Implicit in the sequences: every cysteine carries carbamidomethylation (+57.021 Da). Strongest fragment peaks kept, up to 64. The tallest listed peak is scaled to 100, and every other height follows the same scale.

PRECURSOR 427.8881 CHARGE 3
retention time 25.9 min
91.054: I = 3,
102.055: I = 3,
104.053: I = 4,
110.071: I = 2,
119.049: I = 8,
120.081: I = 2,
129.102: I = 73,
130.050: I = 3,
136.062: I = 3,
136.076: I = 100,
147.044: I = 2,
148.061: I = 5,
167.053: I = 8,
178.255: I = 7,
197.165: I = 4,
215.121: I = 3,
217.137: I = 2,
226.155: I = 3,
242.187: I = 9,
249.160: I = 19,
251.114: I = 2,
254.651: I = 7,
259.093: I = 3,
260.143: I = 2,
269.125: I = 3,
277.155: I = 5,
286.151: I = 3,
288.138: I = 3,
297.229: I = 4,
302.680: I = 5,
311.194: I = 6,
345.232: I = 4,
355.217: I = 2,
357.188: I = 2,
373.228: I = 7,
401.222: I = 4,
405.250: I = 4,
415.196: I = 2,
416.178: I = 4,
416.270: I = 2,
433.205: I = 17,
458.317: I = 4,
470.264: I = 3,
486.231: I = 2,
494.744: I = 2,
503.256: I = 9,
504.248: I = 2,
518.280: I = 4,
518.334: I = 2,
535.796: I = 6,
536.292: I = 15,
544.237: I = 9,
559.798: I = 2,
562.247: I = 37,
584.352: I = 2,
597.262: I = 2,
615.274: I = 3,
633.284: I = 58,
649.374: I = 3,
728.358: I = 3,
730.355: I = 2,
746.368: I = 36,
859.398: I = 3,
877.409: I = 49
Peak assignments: 136.076 Imm-Y, 633.284 y5, 877.409 y7, 562.247 y4, 746.368 y6, 249.160 a2, 433.205 y3, 536.292 b4, 503.256 y8^2, 544.237 y4-18, 242.187 int. LK, 373.228 int. LKM, 148.061 y1, 277.155 b2, 104.053 Imm-M, 405.250 b3, 518.280 b4-18, 416.178 y3-17, 102.055 Imm-E, 130.050 y1-18, 859.398 y7-18, 259.093 y2-18, 649.374 b5, 615.274 y5-18, 728.358 y6-18, 286.151 int. ER, 486.231 int. AERE, 494.744 y8-17^2, 357.188 int. AER, 559.798 y9^2, 415.196 y3-18, 260.143 int. KM
Possible peptides:
1) YLKMLAEREE | near certain, 99%
PTMs: none; Precursor mass error: -0.8 ppm; Intensity explained: 70%; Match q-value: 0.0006; Source protein: Nucleolar protein 12 (NOL12, Q9UGY1); Protein positions: 68-77; Stretches of unproven order: R8-E9

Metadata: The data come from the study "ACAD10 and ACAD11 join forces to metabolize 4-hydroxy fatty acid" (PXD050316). The sample analysed here came from Homo sapiens. Experimental condition: material: cell lysate affinity pull-down; extract: anti-HA pull-down. Protease for the digest: Glu-C. The peptide ions were fragmented by HCD; the mass spectrometer was Orbitrap Fusion Lumos.